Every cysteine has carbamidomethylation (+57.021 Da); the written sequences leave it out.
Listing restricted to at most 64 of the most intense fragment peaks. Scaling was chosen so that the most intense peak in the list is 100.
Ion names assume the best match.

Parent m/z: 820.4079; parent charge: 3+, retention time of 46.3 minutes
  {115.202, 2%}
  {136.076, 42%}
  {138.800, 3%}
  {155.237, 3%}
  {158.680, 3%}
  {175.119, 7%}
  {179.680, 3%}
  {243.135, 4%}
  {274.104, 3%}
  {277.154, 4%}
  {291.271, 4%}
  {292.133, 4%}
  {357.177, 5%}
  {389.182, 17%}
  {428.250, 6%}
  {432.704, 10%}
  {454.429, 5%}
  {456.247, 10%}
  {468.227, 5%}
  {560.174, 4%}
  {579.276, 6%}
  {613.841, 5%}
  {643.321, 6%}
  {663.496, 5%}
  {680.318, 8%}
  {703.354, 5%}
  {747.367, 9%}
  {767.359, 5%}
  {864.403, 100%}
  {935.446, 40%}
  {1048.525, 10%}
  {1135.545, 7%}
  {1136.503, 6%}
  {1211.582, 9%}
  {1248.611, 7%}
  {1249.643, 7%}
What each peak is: immonium Y at 136.076, y1 at 175.119, b2 at 243.135, internal-LY at 277.154, b3 at 357.177, internal-QYP at 389.182, a4 at 428.250, y8 2+ at 432.704, b4 at 456.247, y9 2+ at 468.227, y5 at 579.276, y6 at 680.318, b6 at 747.367, y7 at 767.359, y8 at 864.403, y9 at 935.446, y10 at 1048.525, b9 at 1135.545, y11 at 1211.582, b10 at 1248.611
Match: LENVQYPYQLYIAPSTSSTER (prob. 99%)
PTMs: none
Molecular formula: C110H167N27O37
Explained intensity: 82%
Bonds covered: 13 of 20
Protein match: Zinc finger and BTB domain-containing protein 44 (ZBTB44, Q8NCP5)
Measured neutral mass: 2458.202 Da
Stretches of unproven order: L1-E2, Q5-Y6, P7-Q9, S17-E20

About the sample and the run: Organism: Homo sapiens. Proteolytic enzyme: trypsin. Ions fragmented via HCD.